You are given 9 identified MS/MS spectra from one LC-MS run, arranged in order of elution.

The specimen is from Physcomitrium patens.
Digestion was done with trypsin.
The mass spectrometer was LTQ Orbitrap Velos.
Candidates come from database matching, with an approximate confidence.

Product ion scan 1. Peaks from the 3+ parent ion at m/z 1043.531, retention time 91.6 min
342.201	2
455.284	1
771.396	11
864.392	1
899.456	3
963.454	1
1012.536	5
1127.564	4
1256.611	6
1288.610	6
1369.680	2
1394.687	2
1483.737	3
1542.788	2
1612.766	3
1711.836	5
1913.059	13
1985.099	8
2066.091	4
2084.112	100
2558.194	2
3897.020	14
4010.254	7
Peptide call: IDILVNNAAEQHVVENIEDLQPEQLER [90%]
Peak labels: 771.396 is y6; 1256.611 is y10; 1012.536 is y8; 1711.836 is y14; 1127.564 is y9; 1612.766 is y13; 899.456 is y7; 1483.737 is y12; 2558.194 is y22-17; 342.201 is b3; 1369.680 is y11; 455.284 is b4

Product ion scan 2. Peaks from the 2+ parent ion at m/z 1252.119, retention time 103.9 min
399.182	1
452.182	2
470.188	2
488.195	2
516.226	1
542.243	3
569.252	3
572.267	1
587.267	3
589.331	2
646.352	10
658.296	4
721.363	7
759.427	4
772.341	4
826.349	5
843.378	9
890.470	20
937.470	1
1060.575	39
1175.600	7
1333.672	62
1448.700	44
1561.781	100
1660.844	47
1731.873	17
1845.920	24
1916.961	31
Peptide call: AEATDVANAVLDGTDGIMLGAETLR [99%]
Peak labels: 1561.781 is y15; 1333.672 is y13; 1660.844 is y16; 1448.700 is y14; 1060.575 is y10; 1916.961 is y19; 1845.920 is y18; 890.470 is y8; 1731.873 is y17; 646.352 is y6; 843.378 is b9; 1175.600 is y11; 826.349 is b9-17; 759.427 is y7; 772.341 is b8; 658.296 is b7; 569.252 is b6-18; 587.267 is b6; 589.331 is y5; 488.195 is b5; 470.188 is b5-18

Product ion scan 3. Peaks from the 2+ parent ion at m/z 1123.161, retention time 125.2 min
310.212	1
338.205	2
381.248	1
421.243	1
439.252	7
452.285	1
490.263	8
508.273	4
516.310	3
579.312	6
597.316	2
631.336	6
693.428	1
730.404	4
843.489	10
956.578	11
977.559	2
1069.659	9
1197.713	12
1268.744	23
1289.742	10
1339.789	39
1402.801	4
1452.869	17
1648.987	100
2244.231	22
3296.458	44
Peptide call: (pyro)-QIITSAPVIAAQLLLVDEVIR [99%]
Peak labels: 1648.987 is y15; 1339.789 is y12; 1268.744 is y11; 1452.869 is y13; 1197.713 is y10; 956.578 is y8; 843.489 is y7; 1289.742 is b13; 1069.659 is y9; 439.252 is b4; 579.312 is b6-18; 631.336 is y5; 730.404 is y6; 508.273 is b5-18; 516.310 is y4; 338.205 is b3; 977.559 is b10; 597.316 is b6; 381.248 is int(APVI); 421.243 is b4-18; 310.212 is a3; 452.285 is int(PVIAA)

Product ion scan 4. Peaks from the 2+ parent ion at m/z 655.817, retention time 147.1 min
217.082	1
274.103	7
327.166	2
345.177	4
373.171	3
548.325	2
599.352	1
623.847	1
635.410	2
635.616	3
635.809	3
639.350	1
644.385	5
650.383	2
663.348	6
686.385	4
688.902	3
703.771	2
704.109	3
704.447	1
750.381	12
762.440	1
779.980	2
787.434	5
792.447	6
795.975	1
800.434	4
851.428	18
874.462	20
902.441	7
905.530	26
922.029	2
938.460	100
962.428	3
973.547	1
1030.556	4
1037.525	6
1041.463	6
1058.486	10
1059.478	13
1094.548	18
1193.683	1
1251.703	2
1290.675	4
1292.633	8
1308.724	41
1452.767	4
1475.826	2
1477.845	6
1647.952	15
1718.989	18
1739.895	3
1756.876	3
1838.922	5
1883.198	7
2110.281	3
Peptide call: TDGVSTSDLIM(ox)R [99%]
Peak labels: 938.460 is y8; 874.462 is y8-64; 851.428 is y7; 1094.548 is y10; 750.381 is y6; 274.103 is b3; 663.348 is y5; 1037.525 is y9; 787.434 is y7-64; 345.177 is a4; 1030.556 is y10-64; 686.385 is y6-64; 373.171 is b4; 548.325 is y4; 217.082 is b2; 599.352 is y5-64

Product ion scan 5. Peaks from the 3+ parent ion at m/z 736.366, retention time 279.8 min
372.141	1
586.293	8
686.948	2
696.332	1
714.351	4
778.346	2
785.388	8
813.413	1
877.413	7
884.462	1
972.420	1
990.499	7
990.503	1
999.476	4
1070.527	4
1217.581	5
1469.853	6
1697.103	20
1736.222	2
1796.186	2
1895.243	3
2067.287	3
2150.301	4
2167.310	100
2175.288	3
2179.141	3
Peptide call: M(ox)LVGM(ox)VDVIFADVAQPDQAR [90%]
Peak labels: 785.388 is y7; 586.293 is y5; 990.499 is b9; 877.413 is b8; 1217.581 is y11; 999.476 is y9; 714.351 is y6; 1070.527 is y10; 778.346 is b7; 813.413 is y15-18^2+; 884.462 is y8

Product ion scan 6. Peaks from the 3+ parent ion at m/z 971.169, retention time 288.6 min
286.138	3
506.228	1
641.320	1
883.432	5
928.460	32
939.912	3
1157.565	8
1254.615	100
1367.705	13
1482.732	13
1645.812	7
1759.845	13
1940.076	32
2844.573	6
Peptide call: GIDVQQVSLVINYDLPTQPENYLHR [90%]
Peak labels: 1254.615 is y10; 928.460 is y7; 1367.705 is y11; 1482.732 is y12; 1759.845 is y14; 1157.565 is y9; 1645.812 is y13; 286.138 is b3; 641.320 is b6

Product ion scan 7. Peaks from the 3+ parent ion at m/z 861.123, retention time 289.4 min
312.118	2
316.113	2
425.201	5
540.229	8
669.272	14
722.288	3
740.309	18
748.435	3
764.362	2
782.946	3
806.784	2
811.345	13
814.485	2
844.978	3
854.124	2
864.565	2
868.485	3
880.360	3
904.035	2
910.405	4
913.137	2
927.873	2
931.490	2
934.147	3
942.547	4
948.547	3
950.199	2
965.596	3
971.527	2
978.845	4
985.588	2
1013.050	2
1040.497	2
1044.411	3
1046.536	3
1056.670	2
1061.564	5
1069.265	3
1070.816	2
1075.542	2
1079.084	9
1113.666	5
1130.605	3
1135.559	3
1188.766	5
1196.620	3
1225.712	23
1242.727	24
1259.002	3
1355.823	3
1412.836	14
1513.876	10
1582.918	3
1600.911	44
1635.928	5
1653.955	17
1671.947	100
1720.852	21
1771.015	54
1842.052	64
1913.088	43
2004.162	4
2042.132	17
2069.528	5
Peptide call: (pyro)-QAELDEAAVASTGIPYTIVRPGALR [99%]
Peak labels: 1671.947 is y16; 1842.052 is y18; 1771.015 is y17; 1600.911 is y15; 1913.088 is y19; 1242.727 is y11; 1225.712 is y11-17; 740.309 is b7; 2042.132 is y20; 669.272 is b6; 1412.836 is y13; 811.345 is b8; 1513.876 is y14; 1079.084 is y21^2+; 540.229 is b5; 425.201 is b4; 910.405 is b9; 748.435 is y14-18^2+; 1355.823 is y12; 1013.050 is y20-17^2+; 312.118 is b3; 316.113 is int(DEA)

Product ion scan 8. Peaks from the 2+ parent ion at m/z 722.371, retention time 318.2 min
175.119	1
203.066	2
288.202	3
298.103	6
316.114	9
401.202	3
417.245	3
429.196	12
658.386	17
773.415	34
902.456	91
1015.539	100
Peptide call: (ac)-ASDLLEDLQELR [99%]
Peak labels: 1015.539 is y8; 902.456 is y7; 773.415 is y6; 658.386 is y5; 429.196 is b4; 316.114 is b3; 298.103 is b3-18; 401.202 is a4; 417.245 is y3; 288.202 is y2; 203.066 is int(SD); 175.119 is y1

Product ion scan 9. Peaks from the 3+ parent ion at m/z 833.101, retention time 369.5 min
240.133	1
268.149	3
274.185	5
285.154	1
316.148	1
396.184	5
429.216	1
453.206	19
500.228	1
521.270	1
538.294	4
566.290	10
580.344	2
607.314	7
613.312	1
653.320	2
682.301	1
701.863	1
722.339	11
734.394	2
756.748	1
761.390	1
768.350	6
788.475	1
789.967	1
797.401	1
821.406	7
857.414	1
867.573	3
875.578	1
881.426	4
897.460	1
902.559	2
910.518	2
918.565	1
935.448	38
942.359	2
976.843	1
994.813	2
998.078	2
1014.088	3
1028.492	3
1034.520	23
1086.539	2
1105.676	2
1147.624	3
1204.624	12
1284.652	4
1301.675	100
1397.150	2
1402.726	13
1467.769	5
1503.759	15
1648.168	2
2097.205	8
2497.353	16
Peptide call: (pyro)-QGVQGISDIITTPGLVNVDFADVR [99%]
Peak labels: 1301.675 is y12; 935.448 is y8; 1034.520 is y9; 453.206 is b5; 1503.759 is y14; 1402.726 is y13; 1204.624 is y11; 722.339 is y6; 566.290 is b6; 821.406 is y7; 607.314 is y5; 768.350 is b8; 396.184 is b4; 274.185 is y2; 881.426 is b9; 538.294 is a6; 1284.652 is y12-17; 580.344 is int(PGLVNV); 653.320 is b7; 285.154 is int(GVQ); 316.148 is int(ISD); 701.863 is y13^2+; 240.133 is a3